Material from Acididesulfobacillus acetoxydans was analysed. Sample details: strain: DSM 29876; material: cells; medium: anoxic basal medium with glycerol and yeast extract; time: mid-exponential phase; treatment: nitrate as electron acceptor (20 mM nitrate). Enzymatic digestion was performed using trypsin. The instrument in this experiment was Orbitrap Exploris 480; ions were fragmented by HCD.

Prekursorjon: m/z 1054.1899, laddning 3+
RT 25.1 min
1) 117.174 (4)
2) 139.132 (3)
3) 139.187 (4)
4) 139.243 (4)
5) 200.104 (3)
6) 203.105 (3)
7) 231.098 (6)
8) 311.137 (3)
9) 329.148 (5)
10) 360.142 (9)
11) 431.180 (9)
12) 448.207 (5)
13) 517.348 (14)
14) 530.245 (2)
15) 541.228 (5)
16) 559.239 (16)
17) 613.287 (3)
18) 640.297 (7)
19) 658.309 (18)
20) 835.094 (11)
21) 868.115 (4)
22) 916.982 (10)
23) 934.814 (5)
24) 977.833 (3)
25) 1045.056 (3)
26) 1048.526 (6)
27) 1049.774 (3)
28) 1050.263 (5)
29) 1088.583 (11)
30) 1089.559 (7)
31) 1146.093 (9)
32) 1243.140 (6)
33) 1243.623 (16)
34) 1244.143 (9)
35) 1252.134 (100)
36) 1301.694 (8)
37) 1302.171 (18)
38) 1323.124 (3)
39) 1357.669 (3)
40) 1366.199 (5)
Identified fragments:
517.35,y4
916.98,y15++
1045.06,y18++
1088.58,y19++
1146.09,y20++
1252.13,y22++
231.10,b2
360.14,b3
431.18,b4
559.24,b5
658.31,b6
1243.62,y22-NH3++
541.23,b5-H2O
640.30,b6-H2O
203.11,a2
1048.53,prec-NH3+++
200.10,internal AQ
311.14,internal EAQ-H2O
329.15,internal EAQ
Peptide candidates: {"TEEAQVPDDSGAKPENLSLDREFDKLTR": 0.90}
Modified residues: none; Precursor mass error: +5.0 ppm; Backbone bonds with an ion: 10 of 27; Species: Acididesulfobacillus acetoxydans; Order taken from the database: T1-E2, P7-D8, G11-K13, P14-D24, K25-R28